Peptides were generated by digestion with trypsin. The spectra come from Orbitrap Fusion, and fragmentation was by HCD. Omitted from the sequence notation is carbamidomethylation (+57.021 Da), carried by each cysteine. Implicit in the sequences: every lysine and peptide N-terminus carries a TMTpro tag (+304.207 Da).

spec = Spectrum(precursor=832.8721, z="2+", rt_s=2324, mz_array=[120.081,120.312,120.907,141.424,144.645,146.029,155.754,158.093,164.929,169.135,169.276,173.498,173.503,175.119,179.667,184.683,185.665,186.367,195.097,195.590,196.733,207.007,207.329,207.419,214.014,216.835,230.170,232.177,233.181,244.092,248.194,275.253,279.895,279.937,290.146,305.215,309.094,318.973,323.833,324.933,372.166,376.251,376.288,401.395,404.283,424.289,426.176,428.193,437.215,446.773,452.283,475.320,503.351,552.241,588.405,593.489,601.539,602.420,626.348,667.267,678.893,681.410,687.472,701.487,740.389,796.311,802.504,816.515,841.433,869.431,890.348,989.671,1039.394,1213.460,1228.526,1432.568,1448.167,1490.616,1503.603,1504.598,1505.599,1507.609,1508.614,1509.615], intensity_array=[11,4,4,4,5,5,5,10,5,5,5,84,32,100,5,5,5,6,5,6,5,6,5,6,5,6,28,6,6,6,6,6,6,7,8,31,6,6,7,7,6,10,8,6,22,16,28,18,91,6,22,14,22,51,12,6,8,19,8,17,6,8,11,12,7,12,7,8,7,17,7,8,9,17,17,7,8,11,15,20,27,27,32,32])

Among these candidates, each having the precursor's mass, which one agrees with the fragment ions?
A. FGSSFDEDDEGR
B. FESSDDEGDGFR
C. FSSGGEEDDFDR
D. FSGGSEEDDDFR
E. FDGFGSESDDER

The peptide is FSSGGEEDDFDR (C). Matched b and y ions: 4 for A, 4 for B, 14 for C, 11 for D and 4 for E.

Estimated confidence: 0.99
Peak annotations:
120.081,immonium F
158.093,y1-17
175.119,y1
244.092,int GGE
290.146,y2
305.215,cleaved tag
424.289,a1
437.215,y3
452.283,b1
552.241,y4
626.348,b3
667.267,y5
740.389,b5
796.311,y6
841.433,a6
869.431,b6
1039.394,y9
1213.460,y11
1228.526,b9
1490.616,b11